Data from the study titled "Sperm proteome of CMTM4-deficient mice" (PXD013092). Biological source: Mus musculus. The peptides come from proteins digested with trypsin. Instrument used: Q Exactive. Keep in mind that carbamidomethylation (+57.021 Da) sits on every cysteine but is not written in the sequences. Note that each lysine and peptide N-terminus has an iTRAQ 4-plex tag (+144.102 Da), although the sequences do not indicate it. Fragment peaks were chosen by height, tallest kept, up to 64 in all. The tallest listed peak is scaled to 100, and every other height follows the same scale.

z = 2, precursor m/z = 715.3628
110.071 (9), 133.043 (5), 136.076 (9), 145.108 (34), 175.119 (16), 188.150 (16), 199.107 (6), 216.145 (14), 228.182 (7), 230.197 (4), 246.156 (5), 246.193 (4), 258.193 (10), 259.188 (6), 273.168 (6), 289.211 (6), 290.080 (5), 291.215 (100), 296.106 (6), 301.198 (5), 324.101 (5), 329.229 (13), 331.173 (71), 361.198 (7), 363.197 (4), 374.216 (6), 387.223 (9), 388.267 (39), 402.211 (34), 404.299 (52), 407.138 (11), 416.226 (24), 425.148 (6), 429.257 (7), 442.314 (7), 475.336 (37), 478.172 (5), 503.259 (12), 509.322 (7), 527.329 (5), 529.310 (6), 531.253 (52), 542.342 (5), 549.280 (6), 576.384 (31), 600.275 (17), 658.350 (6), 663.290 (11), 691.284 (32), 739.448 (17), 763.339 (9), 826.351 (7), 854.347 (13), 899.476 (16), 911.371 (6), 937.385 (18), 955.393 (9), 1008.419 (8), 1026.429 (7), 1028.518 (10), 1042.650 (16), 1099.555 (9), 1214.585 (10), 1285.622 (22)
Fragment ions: 291.215: y1; 331.173: b2; 531.253: b4; 404.299: y2; 475.336: y3; 402.211: b3; 145.108: tag ion; 691.284: b5; 576.384: y4; 937.385: b7-H2O; 739.448: y5; 899.476: y6; 188.150: a1; 216.145: b1; 854.347: b6; 503.259: a4; 663.290: a5; 407.138: CYT-H2O internal; 1028.518: y7; 1214.585: y9; 136.076: immonium Y; 1099.555: y8; 955.393: b7; 1008.419: b8-H2O; 826.351: a6; 1026.429: b8; 296.106: CY-CO internal; 374.216: a3; 425.148: CYT internal; 133.043: immonium C(cam); 290.080: EC internal; 324.101: CY internal
Sequence: ADAECYTALK [very high]
Modified residues: only the fixed ones | Chemical formula: C56[13C]6H100N14[15N]2O20S | Calculated mass: 1428.7163 Da | Mass error: -3.6 ppm | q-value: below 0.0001 | Source protein: Erlin-2 (Erlin2, Q8BFZ9) | Residues: 258-267 | Protein's organism: Mus musculus | Observed mass: 1428.711 Da